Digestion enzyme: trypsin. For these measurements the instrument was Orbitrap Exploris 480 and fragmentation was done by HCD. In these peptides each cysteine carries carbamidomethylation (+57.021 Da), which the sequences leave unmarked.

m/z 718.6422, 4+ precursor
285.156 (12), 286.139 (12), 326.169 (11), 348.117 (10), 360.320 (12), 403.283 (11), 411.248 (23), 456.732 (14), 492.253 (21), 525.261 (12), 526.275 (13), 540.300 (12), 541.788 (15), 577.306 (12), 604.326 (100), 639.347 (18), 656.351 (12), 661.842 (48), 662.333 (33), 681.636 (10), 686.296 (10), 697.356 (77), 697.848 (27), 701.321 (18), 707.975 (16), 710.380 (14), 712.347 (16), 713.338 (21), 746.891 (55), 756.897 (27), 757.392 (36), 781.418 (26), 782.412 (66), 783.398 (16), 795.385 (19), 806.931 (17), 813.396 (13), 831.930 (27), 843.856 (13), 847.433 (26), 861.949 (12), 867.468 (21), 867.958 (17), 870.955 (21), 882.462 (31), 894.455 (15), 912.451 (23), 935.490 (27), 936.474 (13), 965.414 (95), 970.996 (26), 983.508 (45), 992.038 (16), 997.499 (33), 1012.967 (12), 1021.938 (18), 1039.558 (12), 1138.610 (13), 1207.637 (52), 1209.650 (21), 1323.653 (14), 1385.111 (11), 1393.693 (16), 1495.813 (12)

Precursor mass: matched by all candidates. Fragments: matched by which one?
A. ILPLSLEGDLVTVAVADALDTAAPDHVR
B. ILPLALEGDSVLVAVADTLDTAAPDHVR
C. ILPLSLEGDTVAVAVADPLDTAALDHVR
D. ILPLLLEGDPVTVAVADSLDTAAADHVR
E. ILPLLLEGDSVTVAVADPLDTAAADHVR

Answer: C, ILPLSLEGDTVAVAVADPLDTAALDHVR. Count the b and y ions that match: 4 for A, 3 for B, 19 for C, 4 for D and 3 for E.

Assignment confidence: 99%
Marked peaks: 286.139 [internal-VAD]; 326.169 [internal-DPL]; 411.248 [y3]; 526.275 [y4]; 540.300 [internal-PLSLE]; 604.326 [y11++]; 639.347 [y5]; 661.842 [y12++]; 697.356 [y13++]; 710.380 [y6]; 746.891 [y14++]; 781.418 [y7]; 782.412 [y15++]; 783.398 [y23+++]; 831.930 [y16++]; 867.468 [y17++]; 882.462 [y8]; 997.499 [y9]; 1039.558 [b10]; 1138.610 [b11]; 1207.637 [y11]; 1209.650 [b12]; 1393.693 [y13]